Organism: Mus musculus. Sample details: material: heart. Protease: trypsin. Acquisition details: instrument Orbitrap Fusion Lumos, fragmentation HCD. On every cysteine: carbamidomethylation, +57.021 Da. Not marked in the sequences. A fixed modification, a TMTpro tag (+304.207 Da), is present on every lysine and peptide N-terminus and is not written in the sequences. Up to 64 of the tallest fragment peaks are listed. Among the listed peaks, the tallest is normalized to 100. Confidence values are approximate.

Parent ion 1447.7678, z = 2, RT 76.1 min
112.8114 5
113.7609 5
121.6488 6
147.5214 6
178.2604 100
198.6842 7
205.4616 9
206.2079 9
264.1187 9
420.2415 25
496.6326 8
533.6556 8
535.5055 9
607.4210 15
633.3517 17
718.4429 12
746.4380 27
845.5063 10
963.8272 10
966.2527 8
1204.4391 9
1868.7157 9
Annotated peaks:
* 420.2415 = b1
* 607.4210 = y2
* 633.3517 = b4
* 718.4429 = a5
* 746.4380 = b5
* 845.5063 = b6
Peptide call: DVGGIVLANACGPCIGQWDRK - 90%
Mods: only the fixed ones
Elemental formula: C113[13C]14H206N32[15N]4O36S2
Calculated mass: 2893.5188 Da
Precursor mass error: +0.8 ppm
Share of listed intensity explained: 33%
Bonds covered: 5 of 20
Organism: Mus musculus